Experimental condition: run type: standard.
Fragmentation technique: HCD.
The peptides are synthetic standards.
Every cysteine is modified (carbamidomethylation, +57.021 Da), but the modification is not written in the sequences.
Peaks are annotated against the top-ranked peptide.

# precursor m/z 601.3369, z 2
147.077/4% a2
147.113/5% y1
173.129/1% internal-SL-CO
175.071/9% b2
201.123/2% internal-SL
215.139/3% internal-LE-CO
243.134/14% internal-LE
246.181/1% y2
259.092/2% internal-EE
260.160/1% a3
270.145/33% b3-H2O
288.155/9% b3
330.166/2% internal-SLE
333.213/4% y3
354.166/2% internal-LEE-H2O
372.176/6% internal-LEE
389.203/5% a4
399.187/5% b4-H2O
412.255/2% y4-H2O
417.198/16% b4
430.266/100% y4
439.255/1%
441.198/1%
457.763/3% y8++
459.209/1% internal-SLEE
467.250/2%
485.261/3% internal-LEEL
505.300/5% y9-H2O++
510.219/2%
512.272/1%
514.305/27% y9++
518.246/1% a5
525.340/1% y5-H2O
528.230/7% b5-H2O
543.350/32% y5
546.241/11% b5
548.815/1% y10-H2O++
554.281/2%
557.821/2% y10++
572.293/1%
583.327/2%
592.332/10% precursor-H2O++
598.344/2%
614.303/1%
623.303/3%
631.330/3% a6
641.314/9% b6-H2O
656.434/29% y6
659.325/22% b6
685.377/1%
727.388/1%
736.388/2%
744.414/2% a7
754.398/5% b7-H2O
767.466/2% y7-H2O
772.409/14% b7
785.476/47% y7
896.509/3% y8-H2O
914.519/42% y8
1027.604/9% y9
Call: SSLEELIPSVK
Conf.: high
Modifications: none
Formula: C53H92N12O19
Calculated mass: 1200.6602 Da
Explained intensity: 96%
Backbone bonds with an ion: 10 of 10
Precursor neutral mass: 1200.659 Da